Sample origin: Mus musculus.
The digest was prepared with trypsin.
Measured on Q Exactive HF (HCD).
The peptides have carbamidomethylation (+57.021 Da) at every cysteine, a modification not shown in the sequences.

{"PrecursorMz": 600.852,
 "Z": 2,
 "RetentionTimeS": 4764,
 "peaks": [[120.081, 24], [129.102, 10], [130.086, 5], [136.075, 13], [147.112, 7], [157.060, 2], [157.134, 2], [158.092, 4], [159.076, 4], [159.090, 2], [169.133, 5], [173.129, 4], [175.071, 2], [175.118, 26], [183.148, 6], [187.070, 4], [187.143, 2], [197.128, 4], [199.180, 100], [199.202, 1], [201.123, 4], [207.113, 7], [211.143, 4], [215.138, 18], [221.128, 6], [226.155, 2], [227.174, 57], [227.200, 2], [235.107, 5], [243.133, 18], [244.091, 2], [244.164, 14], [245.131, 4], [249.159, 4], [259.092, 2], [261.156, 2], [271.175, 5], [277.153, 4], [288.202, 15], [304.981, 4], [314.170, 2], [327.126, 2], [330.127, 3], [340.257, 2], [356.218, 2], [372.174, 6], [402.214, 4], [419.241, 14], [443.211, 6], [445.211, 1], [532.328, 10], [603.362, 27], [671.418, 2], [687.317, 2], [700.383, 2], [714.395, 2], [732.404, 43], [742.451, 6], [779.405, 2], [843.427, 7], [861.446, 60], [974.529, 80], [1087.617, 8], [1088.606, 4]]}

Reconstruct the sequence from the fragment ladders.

The neutral mass of the precursor (m/z 600.852, 2+) is 1199.689 Da.

Take water plus a proton (19.018) as the start and read the y series from the C-terminus:
y1 175.118: +156.100 = R
y2 288.202: +113.084 = L/I
y3 419.241: +131.039 = M
y4 532.328: +113.087 = L/I
y5 603.362: +71.034 = A
y6 732.404: +129.042 = E
y7 861.446: +129.042 = E
y8 974.529: +113.083 = L/I
y9 1087.617: +113.088 = L/I
Taking the last y ion from MH+ leaves 113.08 = L/I

b ions in order from the N-terminus, measured from a proton (1.007):
b2 227.174: +226.167 = a gap consistent with L/I + L/I
b3 340.257: +113.083 = L/I

Answer: the peptide is LLLEEAIMLR, with calculated mass 1199.695 Da. The ladders do not distinguish L from I.

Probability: 0.99
Peaks accounted for: 158.092 (y(1)-NH3), 175.118 (y(1)), 199.180 (a(2)), 215.138 (int LE-CO), 227.174 (b(2)), 243.133 (int LE), 245.131 (int IM), 259.092 (int EE), 271.175 (y(2)-NH3), 288.202 (y(2)), 314.170 (int EAI), 330.127 (int EEA), 340.257 (b(3)), 356.218 (int LLE), 372.174 (int LEE), 402.214 (y(3)-NH3), 419.241 (y(3)), 443.211 (int LEEA), 445.211 (int EAIM), 532.328 (y(4)), 603.362 (y(5)), 714.395 (y(6)-H2O), 732.404 (y(6)), 843.427 (y(7)-H2O), 861.446 (y(7)), 974.529 (y(8)), 1087.617 (y(9))